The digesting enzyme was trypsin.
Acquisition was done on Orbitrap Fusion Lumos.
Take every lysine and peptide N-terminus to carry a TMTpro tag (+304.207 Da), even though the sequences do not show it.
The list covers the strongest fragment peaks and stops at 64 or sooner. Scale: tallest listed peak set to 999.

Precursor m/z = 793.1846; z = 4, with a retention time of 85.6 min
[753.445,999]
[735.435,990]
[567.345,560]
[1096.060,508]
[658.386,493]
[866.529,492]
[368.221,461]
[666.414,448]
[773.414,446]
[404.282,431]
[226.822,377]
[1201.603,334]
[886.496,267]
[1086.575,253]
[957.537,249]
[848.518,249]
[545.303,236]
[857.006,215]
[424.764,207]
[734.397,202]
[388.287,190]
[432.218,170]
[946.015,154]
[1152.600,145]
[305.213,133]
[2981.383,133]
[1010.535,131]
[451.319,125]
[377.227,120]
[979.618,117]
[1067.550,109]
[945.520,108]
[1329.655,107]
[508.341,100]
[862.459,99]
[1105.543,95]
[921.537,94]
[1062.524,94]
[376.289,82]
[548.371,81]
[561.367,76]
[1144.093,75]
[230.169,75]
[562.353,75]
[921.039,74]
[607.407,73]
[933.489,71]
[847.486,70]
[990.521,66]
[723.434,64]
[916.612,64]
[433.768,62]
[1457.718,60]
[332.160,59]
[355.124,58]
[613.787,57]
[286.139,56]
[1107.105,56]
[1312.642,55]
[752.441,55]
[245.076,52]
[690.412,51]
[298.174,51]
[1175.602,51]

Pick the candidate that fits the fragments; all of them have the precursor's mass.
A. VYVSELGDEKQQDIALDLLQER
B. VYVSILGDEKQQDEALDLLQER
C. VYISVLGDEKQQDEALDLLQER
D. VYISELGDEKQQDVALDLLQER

VYVSILGDEKQQDEALDLLQER, candidate B. Matched b and y ions per candidate: 11 for A, 23 for B, 21 for C and 9 for D.

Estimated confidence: near certain, 99%
Fragment ions:
m/z 432.218: y3
m/z 545.303: y4
m/z 658.386: y5
m/z 773.414: y6
m/z 886.496: y7
m/z 957.537: y8
m/z 1086.575: y9
m/z 1201.603: y10
m/z 1329.655: y11
m/z 1457.718: y12
m/z 945.520: y13²⁺
m/z 1067.550: y15²⁺
m/z 1096.060: y16²⁺
m/z 1152.600: y17²⁺
m/z 404.282: b1
m/z 567.345: b2
m/z 666.414: b3
m/z 753.445: b4
m/z 866.529: b5
m/z 979.618: b6
m/z 857.006: b10²⁺
m/z 921.039: b11²⁺
m/z 1107.105: b14²⁺
m/z 1312.642: y11-NH3
m/z 1144.093: y17-NH3²⁺
m/z 735.435: b4-H2O
m/z 848.518: b5-H2O
m/z 376.289: a1
m/z 245.076: int(DE)
m/z 286.139: int(LGD)
m/z 561.367: int(KQ)
m/z 562.353: int(EK)
m/z 690.412: int(EKQ)
m/z 734.397: int(GDEK)
m/z 305.213: cleaved tag
m/z 921.537: b11²⁺ isotope
m/z 946.015: y13²⁺ isotope